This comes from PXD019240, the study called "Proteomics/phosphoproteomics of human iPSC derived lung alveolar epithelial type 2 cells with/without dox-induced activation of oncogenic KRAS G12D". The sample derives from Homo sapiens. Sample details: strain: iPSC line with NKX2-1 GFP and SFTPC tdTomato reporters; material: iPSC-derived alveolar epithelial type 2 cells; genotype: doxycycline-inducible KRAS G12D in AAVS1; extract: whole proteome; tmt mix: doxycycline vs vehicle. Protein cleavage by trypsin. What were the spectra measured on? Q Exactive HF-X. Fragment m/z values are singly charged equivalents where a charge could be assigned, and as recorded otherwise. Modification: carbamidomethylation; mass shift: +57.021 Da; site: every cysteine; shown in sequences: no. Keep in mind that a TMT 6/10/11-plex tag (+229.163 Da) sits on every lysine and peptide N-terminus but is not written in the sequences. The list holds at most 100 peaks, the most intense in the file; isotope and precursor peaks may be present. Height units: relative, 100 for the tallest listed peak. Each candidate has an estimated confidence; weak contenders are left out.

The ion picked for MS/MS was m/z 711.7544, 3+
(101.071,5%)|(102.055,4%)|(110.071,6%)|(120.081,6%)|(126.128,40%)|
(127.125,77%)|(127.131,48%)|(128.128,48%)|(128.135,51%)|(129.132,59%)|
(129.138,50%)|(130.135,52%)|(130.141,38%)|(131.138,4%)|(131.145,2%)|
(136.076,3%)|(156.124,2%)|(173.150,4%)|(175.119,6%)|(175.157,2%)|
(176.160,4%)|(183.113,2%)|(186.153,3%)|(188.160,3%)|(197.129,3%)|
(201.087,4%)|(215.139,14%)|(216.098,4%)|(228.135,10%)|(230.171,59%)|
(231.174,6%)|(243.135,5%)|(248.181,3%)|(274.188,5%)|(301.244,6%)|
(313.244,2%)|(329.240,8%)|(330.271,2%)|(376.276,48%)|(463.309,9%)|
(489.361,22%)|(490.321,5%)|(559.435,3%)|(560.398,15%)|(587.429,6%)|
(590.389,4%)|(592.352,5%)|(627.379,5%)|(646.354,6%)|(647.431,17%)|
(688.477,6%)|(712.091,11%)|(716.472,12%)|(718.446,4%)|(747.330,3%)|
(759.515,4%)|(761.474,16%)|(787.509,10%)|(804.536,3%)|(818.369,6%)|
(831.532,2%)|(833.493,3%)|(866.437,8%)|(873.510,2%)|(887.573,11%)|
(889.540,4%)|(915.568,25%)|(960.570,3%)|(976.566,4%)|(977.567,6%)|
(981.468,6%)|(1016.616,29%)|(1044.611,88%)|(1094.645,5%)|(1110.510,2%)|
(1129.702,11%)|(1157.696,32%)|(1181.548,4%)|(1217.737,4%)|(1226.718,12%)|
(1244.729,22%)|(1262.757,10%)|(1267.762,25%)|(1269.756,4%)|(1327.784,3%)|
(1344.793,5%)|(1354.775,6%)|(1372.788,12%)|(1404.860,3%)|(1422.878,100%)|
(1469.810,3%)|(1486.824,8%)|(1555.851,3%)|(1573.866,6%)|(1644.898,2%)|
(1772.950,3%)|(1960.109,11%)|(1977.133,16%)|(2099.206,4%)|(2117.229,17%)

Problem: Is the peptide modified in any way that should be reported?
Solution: None to report.

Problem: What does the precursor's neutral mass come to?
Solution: Computed: 2132.241 Da. Method: (m/z − 1.00728) × 3.

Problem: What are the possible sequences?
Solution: KEAQELSQNSAIK, 99%

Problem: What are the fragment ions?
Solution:
  376.276 y(1)
  489.361 y(2)
  560.398 y(3)
  647.431 y(4)
  761.474 y(5)
  889.540 y(6)
  976.566 y(7)
  587.429 b(1)
  716.472 b(2)
  787.509 b(3)
  915.568 b(4)
  1044.611 b(5)
  1157.696 b(6)
  1244.729 b(7)
  1372.788 b(8)
  1486.824 b(9)
  1573.866 b(10)
  1644.898 b(11)
  1226.718 b(7)-H2O
  1354.775 b(8)-H2O
  1469.810 b(9)-NH3
  1555.851 b(10)-H2O
  559.435 a(1)
  688.477 a(2)
  759.515 a(3)
  887.573 a(4)
  1016.616 a(5)
  1129.702 a(6)
  1344.793 a(8)
  201.087 internal EA
  215.139 internal EL-CO
  216.098 internal SQ
  243.135 internal EL
  101.071 Q immonium
  102.055 E immonium
  230.171 whole tag
  126.128 reporter
  127.125 reporter
  127.131 reporter
  128.128 reporter
  128.135 reporter
  129.132 reporter
  129.138 reporter
  130.135 reporter
  130.141 reporter
  131.138 reporter
  131.145 reporter
  231.174 whole tag iso1

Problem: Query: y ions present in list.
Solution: y1, y2, y3, y4, y5, y6 and y7.